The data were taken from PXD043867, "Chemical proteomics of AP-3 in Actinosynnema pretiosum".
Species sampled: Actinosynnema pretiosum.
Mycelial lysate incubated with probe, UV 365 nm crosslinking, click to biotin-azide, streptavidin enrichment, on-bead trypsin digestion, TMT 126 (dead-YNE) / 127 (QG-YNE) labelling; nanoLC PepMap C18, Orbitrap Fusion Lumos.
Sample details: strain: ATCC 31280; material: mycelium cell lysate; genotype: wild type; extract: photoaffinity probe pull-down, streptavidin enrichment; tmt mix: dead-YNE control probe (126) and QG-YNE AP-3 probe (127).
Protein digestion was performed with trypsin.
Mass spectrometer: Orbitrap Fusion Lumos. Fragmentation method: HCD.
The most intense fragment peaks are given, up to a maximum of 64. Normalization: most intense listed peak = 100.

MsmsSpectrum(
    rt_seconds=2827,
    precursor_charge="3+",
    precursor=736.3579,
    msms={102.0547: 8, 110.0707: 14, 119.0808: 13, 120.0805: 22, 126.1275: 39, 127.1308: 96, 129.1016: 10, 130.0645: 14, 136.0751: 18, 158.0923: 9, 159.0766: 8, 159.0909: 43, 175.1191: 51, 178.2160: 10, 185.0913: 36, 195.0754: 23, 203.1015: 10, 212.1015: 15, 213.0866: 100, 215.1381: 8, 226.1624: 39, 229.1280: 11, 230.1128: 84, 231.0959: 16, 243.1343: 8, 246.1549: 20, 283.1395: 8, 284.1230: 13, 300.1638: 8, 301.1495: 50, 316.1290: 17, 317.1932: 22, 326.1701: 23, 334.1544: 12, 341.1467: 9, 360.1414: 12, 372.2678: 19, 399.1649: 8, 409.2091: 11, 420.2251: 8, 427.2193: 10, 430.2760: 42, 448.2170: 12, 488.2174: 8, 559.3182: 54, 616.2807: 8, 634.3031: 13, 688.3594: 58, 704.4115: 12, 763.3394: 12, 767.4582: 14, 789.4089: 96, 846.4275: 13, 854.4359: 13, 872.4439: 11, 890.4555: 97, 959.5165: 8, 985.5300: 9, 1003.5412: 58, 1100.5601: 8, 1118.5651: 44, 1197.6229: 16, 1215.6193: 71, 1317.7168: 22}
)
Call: TQAFWETGAPDLTTEELAAR
Estimated probability: 0.99
Modifications: none
Molecular formula: C97H147N25O34
Monoisotopic mass: 2206.0542 Da
Cleavages seen: 16 of 19
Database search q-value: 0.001
From protein: DegT/DnrJ/EryC1/StrS family aminotransferase (mbcE, B5A9Q6)
Species: Actinosynnema pretiosum
Neutral mass: 2206.052 Da
Order taken from the database: T1-Q2, T7-A9
Peaks accounted for: {"102.0547": "immonium E", "120.0805": "immonium F", "158.0923": "y1-NH3", "159.0766": "internal TG", "159.0909": "immonium W", "175.1191": "y1", "185.0913": "internal TT-H2O", "203.1015": "internal TT", "212.1015": "b2-H2O", "213.0866": "b2-NH3", "215.1381": "internal LT", "229.1280": "y2-NH3", "230.1128": "b2", "231.0959": "internal ET", "243.1343": "internal EL", "246.1549": "y2", "283.1395": "b3-H2O", "284.1230": "b3-NH3", "300.1638": "y3-NH3", "301.1495": "b3", "316.1290": "internal WE", "317.1932": "y3", "326.1701": "internal PDL", "334.1544": "internal FW", "341.1467": "internal GAPD", "360.1414": "internal TEE", "420.2251": "a4", "427.2193": "internal PDLT", "430.2760": "y4", "448.2170": "b4", "559.3182": "y5", "616.2807": "b5-H2O", "634.3031": "b5", "688.3594": "y6", "763.3394": "b6", "789.4089": "y7", "872.4439": "y8-H2O", "890.4555": "y8", "985.5300": "y9-H2O", "1003.5412": "y9", "1100.5601": "y10-H2O", "1118.5651": "y10", "1215.6193": "y11"}